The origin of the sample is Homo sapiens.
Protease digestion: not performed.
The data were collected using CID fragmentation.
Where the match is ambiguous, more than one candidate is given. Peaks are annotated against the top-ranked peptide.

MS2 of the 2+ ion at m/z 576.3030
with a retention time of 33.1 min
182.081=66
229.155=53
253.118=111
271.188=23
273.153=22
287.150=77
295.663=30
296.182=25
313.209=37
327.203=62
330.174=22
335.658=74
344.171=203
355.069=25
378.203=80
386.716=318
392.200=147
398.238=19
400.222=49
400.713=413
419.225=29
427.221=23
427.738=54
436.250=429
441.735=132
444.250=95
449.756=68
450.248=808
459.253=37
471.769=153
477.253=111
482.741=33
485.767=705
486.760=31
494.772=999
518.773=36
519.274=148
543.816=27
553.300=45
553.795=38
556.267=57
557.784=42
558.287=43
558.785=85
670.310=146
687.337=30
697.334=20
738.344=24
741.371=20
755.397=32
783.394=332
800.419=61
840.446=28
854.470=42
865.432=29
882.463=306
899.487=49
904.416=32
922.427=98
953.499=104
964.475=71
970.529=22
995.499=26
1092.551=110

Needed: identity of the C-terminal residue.
Tyrosine, written Y.

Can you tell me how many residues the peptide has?
It has 9 residues.

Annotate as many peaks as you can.
182.081,y1
253.118,y2
287.150,b4²⁺
296.182,b2-NH3
313.209,b2
327.203,int(NLV)
335.658,b5-NH3²⁺
344.171,b5²⁺
392.200,b6-NH3²⁺
398.238,int(NLVA)
400.713,b6²⁺
427.221,b3-NH3
441.735,b7-NH3²⁺
444.250,b3
450.248,b7²⁺
477.253,b8-NH3²⁺
485.767,b8²⁺
556.267,b4-NH3
670.310,b5-NH3
687.337,b5
783.394,b6-NH3
800.419,b6
882.463,b7-NH3
899.487,b7
953.499,b8-NH3
970.529,b8
995.499,y8

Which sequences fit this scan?
RRMENLVAY (near certain, 99%)

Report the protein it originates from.
Histone acetyltransferase p300 (EP300, Q09472), residues 603 to 611; number of other genes with the same peptide: 1.

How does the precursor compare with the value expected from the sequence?
Since the calculated m/z is 576.3031, the error works out to -0.2 ppm.